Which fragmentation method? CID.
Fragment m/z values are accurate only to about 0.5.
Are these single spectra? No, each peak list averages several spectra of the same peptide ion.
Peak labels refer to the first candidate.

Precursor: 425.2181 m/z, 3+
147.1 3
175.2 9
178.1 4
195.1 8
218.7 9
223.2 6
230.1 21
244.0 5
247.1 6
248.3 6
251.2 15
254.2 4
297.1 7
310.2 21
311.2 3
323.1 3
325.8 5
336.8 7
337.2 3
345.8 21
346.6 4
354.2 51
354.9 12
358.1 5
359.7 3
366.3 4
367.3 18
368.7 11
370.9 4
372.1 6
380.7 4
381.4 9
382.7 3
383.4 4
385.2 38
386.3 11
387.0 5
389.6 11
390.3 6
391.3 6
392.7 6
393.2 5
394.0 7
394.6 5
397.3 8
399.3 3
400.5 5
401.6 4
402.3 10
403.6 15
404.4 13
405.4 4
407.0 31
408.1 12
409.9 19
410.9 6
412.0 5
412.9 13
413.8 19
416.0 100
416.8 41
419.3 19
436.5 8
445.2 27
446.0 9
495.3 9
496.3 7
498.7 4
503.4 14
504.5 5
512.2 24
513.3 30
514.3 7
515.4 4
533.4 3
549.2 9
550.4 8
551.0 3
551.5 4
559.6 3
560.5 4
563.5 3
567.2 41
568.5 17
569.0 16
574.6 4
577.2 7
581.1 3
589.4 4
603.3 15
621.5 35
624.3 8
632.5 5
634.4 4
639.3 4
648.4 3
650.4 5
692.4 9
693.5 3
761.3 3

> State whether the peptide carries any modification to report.
None to report.

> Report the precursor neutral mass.
Neutral mass = 3 × (m/z − 1.00728) = 1272.632 Da.

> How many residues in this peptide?
Its length is 11 residues.

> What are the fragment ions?
175.2 y1
385.2 y3
513.3 y4
650.4 y5
354.2 y6++
512.2 y9++
569.0 y10++
251.2 b2
567.2 b5
624.3 b6
761.3 b7
381.4 b7++
445.2 b8++
495.3 y4-H2O
549.2 b5-H2O
367.3 y3-H2O or b10+++
419.3 precursor-H2O+++
386.3 y3 isotope
514.3 y4 isotope

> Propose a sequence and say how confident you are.
1. HLNSDGHQPIR (confident)

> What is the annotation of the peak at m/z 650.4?
m/z: 650.4 | Ion: y5 | Description: the last 5 residues (HQPIR), charge 1+

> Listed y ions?
y1, y3, y4, y5, y6, y9 and y10.

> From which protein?
DUF1769 family protein duc1 (duc1, O74504), residues 739 to 749.